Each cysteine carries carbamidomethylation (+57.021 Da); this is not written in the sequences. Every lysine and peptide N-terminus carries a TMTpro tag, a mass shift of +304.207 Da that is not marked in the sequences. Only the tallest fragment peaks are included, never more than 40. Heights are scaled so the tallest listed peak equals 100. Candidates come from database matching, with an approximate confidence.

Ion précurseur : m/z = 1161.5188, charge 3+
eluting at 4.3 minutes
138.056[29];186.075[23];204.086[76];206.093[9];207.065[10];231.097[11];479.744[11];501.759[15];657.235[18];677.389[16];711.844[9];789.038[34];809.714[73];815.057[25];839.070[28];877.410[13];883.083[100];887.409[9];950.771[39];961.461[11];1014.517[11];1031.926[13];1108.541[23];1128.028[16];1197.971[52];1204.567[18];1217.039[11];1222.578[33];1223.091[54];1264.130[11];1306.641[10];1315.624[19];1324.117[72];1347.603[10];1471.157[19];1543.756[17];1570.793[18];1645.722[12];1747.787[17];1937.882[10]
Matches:
1. SDAVSHTGNYTCEVTELTR with an N-glycan of about 1038 Da, composition not settled: 90%
Precursor neutral mass: 3481.535 Da
Peak identities: oxonium HexNAc fragment 138.056 | oxonium HexNAc-H2O 186.075 | oxonium HexNAc 204.086 | int. TE 231.097 | b7++ 501.759 | b4 677.389 | Y1+++ 883.083 | Y2+++ 950.771 | y9 1108.541 | Y0++ 1222.578 | Y1++ 1324.117 | y17 1937.882

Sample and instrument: Species: Homo sapiens. The sample: run type: fraction series; material: spinal cord tissue; extract: high-pH reversed-phase peptide fraction; fraction: 43. Proteins were digested with trypsin. Spectra from Orbitrap Astral, fragmentation method HCD.